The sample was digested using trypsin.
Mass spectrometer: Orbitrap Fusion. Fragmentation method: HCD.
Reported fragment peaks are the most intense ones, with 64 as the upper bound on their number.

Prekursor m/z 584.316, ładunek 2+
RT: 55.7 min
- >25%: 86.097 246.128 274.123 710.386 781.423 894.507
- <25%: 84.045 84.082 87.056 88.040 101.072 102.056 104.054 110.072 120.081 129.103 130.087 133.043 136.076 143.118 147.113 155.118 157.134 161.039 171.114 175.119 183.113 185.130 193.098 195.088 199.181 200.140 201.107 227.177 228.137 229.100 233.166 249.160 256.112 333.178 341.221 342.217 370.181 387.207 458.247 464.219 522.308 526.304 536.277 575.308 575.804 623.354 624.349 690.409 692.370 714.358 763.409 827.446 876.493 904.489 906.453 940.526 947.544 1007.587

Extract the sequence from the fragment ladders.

Taking the precursor at m/z 584.316 with its charge of 2+, we get a neutral mass of 1166.617 Da.

y series, read from the C-terminus, beginning at water plus a proton (19.018):
y1 175.119: +156.101 = R
y(n) 522.308: +347.189 = an unassigned stretch
y(n) 623.354: +101.046 = T
y(n) 710.386: +87.032 = S
y(n) 781.423: +71.037 = A
y(n) 894.507: +113.084 = L/I
y(n) 1007.587: +113.080 = L/I
Subtract the last y ion from the whole peptide (MH+): 160.04 = C(+57.02)

The b ladder begins at 1.007 (a proton) and is read from the N-terminus:
b2 274.123: +273.116 = a gap, perhaps C(+57.02) + L/I, or S + W
b3 387.207: +113.084 = L/I
b4 458.247: +71.040 = A

Sequence with mass gaps: C[+57.0215]LLAST{347.189}R. Read L as L or I.

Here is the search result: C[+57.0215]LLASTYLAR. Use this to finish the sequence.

The gap of 347.189 is YLA, calculated 347.185.
The whole peptide comes to 1166.612 Da, against 1166.617 measured.

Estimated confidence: almost certain, 99%
Peak annotations:
imm(L/I) 86.097
a1 133.043
imm(Y) 136.076
int. LA-CO 157.134
y1 175.119
int. LA 185.130
int. LL-CO 199.181
int. LL 227.177
a2 246.128
b2-H2O 256.112
b2 274.123
y3-NH3 342.217
b3 387.207
b4 458.247
y4 522.308
p-H2O++ 575.308
p-NH3++ 575.804
y5 623.354
y6-H2O 692.370
y6 710.386
y7-H2O 763.409
y7 781.423
y8-H2O 876.493
y8 894.507
y9 1007.587